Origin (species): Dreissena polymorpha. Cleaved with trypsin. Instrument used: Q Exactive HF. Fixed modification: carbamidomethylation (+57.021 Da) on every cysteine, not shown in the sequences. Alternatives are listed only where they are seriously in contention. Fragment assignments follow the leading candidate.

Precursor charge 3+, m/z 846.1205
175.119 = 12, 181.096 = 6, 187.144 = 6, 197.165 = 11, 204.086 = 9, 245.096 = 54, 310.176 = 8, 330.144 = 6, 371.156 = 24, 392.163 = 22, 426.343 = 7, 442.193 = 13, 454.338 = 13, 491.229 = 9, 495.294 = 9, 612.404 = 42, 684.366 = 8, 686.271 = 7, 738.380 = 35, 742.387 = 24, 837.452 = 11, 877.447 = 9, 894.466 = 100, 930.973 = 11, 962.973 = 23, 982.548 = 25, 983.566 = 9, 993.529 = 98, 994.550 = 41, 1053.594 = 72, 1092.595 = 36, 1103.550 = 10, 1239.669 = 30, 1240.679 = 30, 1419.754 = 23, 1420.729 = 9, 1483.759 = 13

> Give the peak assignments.
m/z 310.176: y2 +YK
m/z 495.294: y4 +GK
m/z 738.380: y6 +NE
m/z 837.452: y7 +V
m/z 894.466: y8 +G
m/z 993.529: y9 +V
m/z 1092.595: y10 +V
m/z 1239.669: y11 +F
m/z 1483.759: y13 +PM(ox)
m/z 742.387: y13 2+
m/z 962.973: y18 2+
m/z 454.338: b4
m/z 612.404: b6 +SA
m/z 982.548: b10
m/z 1053.594: b11 +A
m/z 877.447: y8-NH3
m/z 1419.754: y13-CH4SO
m/z 930.973: y18-CH4SO 2+
m/z 426.343: a4
m/z 245.096: internal PM(ox)
m/z 371.156: internal PSAD
m/z 392.163: internal PM(ox)F
m/z 442.193: internal PSADA
m/z 491.229: internal PM(ox)FV
m/z 1240.679: y11 13C

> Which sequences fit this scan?
KVIISAPSADAPM(ox)FVVGVNEGKYK [0.99]

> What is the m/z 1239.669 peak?
That's y11 at m/z 1239.669, in other words the last 11 residues (FVVGVNEGKYK), charge 1+.

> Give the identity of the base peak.
The peak at m/z 894.466 belongs to y8, i.e. the last 8 residues (GVNEGKYK), charge 1+.